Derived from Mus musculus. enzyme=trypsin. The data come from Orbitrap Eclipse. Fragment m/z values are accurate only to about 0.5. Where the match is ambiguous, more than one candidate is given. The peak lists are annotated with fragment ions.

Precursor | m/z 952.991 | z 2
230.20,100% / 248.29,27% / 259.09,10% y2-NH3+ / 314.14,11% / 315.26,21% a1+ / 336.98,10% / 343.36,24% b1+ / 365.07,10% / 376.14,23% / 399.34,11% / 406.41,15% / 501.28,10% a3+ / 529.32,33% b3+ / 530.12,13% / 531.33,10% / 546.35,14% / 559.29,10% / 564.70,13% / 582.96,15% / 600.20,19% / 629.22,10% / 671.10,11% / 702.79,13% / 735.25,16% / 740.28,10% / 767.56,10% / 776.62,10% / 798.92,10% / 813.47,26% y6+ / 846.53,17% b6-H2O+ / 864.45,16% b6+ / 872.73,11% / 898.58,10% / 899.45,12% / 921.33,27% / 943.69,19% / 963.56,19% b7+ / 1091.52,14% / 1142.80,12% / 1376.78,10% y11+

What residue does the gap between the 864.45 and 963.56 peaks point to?
The gap comes to 99.11. The residue that fits is valine (V), residue mass 99.07.

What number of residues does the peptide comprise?
It has 14 residues.

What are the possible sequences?
1) (+229.16)-LGEAYTVEWGFFTR - high

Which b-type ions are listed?
b1, b3, b6 and b7.

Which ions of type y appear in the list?
y6 and y11.